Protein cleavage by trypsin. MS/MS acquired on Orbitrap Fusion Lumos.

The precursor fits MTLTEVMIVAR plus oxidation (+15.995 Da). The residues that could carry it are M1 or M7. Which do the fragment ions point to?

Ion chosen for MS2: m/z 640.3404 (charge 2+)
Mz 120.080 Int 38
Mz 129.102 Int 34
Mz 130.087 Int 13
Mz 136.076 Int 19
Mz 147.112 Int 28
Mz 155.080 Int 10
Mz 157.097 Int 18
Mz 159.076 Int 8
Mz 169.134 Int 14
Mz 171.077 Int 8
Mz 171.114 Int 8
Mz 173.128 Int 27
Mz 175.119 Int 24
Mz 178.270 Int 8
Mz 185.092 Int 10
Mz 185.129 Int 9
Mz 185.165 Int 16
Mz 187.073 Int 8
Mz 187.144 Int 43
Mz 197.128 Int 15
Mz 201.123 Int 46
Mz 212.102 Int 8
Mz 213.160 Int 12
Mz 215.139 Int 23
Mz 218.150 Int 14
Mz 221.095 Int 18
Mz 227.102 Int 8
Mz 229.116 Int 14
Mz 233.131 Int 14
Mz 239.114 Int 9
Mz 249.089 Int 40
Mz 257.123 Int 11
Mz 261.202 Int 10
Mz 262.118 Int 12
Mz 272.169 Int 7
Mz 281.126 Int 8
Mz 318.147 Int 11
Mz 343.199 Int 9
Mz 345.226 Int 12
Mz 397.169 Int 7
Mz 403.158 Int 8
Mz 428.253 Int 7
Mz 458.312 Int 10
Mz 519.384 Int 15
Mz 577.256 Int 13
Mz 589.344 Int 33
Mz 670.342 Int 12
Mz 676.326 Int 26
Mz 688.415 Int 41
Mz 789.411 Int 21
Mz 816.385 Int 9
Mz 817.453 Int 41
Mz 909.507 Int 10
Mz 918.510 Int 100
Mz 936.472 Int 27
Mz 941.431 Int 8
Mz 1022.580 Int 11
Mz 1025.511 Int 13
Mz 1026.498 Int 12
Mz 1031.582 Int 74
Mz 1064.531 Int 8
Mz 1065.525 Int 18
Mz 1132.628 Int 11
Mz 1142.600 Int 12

With the modification at M1, the peptide reads M(ox)TLTEVMIVAR. On the basis of y6 at 688.415, y8 at 918.510 and y9 at 1031.582, the site that fits is M1, not M7.

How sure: secure, 99%
Peaks accounted for:
y1 175.119
b2-CH4SO 185.092
a2 221.095
b2 249.089
y3 345.226
y4 458.312
y5 589.344
y6 688.415
y7 817.453
y8 918.510
y9 1031.582
y10 1132.628